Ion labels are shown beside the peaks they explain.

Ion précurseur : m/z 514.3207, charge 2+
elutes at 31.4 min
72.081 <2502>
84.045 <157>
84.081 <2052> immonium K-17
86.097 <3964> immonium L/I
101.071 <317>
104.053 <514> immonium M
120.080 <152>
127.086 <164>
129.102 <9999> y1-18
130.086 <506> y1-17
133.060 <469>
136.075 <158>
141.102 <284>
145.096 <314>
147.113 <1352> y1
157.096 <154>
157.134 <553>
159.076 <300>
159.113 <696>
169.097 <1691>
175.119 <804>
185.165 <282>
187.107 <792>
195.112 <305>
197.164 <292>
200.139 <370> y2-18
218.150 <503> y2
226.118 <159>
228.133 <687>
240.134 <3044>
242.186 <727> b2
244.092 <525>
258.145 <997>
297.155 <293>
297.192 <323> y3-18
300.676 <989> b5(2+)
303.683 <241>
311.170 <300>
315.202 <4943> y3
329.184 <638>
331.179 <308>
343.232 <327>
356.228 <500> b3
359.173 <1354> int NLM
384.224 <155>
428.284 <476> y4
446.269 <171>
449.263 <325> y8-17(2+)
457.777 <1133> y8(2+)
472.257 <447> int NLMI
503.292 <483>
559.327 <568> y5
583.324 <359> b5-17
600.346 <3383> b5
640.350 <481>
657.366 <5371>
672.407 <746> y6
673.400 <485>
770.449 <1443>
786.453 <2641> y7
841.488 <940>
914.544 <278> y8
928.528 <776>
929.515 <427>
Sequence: IKNLMIPAK (high, 99%)
Modifications: none
Molecular formula: C47H86N12O11S
Calculated monoisotopic mass: 1026.6260 Da
Bonds covered: 8 of 8
Measured neutral mass: 1026.627 Da
Order not shown by the fragments: none
Likely co-fragmented peptide: VSALGPGGLTR/2 at m/z 514.30, with y1 175.119, b2 187.107, b3 258.145, y4 446.269, y5 503.292, y7 657.366, y8 770.449, y9 841.488

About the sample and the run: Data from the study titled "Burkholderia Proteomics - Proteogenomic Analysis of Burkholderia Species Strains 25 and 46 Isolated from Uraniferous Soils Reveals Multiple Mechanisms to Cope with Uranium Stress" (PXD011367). The sample originates from Burkholderia sp. H5.7(2011). Sample conditions: strain: SRS-46; genome: SAMN08567954; material: cells; treatment: untreated (no uranium); dose: 0 µM uranium; time: 1 day; medium: 4 M medium with 0.04% yeast extract. The peptides result from digestion with trypsin. Measurements were performed with Q Exactive as the instrument.